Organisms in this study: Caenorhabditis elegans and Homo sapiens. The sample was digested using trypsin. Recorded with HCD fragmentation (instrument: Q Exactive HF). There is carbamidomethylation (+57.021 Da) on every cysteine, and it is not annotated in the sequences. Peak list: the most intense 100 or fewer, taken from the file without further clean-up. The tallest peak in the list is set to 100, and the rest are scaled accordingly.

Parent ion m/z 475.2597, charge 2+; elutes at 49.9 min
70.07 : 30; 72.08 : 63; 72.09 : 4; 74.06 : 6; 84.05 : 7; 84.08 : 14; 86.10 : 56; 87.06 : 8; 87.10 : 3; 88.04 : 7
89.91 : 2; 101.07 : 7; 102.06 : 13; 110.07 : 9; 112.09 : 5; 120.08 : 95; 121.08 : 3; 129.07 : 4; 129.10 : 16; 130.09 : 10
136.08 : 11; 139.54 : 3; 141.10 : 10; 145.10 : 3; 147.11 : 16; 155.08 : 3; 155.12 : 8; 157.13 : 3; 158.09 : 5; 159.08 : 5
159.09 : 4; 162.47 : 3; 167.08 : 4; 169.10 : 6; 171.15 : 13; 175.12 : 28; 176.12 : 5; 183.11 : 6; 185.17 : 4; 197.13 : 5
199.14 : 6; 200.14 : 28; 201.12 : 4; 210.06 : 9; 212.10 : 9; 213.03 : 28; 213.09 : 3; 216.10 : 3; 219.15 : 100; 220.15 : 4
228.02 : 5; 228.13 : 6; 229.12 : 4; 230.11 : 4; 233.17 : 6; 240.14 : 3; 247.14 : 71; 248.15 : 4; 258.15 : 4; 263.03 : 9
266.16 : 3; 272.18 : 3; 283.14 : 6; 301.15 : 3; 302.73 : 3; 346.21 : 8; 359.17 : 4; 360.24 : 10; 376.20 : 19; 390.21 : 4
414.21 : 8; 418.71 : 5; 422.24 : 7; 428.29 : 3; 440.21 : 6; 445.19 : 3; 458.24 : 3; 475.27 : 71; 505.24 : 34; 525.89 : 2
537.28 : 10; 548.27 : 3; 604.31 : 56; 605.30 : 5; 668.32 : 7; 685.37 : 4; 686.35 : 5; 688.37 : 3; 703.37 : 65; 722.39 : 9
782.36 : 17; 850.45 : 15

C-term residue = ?
R, that is, arginine.

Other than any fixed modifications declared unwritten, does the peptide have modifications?
The answer is no.

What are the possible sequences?
1. VFVVESNR	0.99

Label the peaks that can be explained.
m/z 175.12: y1
m/z 376.20: y3
m/z 505.24: y4
m/z 604.31: y5
m/z 703.37: y6
m/z 850.45: y7
m/z 247.14: b2
m/z 346.21: b3
m/z 158.09: y1-NH3
m/z 359.17: y3-NH3
m/z 685.37: y6-H2O
m/z 686.35: y6-NH3
m/z 219.15: a2
m/z 171.15: VV-CO internal
m/z 199.14: VV internal
m/z 201.12: VE-CO internal
m/z 229.12: VE internal
m/z 72.08: imm. V
m/z 84.05: imm. E-H2O
m/z 87.06: imm. N
m/z 102.06: imm. E
m/z 112.09: imm. R-NH3
m/z 120.08: imm. F
m/z 121.08: imm. F+i
m/z 176.12: y1+i
m/z 220.15: a2+i
m/z 248.15: b2+i
Probably co-isolated: APNMFNTR [z=2] - b2 169.10, b3 283.14, y4 537.28, y5 668.32, y6 782.36